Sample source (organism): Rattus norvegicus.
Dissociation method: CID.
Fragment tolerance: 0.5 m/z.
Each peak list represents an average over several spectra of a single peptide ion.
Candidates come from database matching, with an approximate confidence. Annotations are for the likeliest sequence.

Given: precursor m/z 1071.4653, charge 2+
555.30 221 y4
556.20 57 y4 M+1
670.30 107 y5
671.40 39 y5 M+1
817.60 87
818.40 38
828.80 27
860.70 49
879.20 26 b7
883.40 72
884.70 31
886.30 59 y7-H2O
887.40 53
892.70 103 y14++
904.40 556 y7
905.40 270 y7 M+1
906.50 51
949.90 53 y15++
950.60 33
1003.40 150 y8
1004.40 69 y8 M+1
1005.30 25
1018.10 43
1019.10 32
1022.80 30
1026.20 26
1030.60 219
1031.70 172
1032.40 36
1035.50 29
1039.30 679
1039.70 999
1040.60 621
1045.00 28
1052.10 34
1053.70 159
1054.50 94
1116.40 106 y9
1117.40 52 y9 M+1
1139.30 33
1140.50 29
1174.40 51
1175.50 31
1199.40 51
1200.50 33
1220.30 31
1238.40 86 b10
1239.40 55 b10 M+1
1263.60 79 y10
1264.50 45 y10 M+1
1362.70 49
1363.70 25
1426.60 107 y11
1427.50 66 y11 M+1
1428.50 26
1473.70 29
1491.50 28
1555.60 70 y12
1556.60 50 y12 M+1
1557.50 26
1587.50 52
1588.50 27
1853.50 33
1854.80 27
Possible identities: {"WGDEVEYM[Oxidation]LVSFDHENR": "99%"}
Chemical formula: C94H132N24O32S
Intensity explained: 36%
Cleavages seen: 10 of 16
Source protein: Glutamate--cysteine ligase catalytic subunit (Gclc, P19468)
Location: 47-63
Protein's organism: Rattus norvegicus
Order not shown by the fragments: W1-G2, E4-V5, S11-F12, H14-R17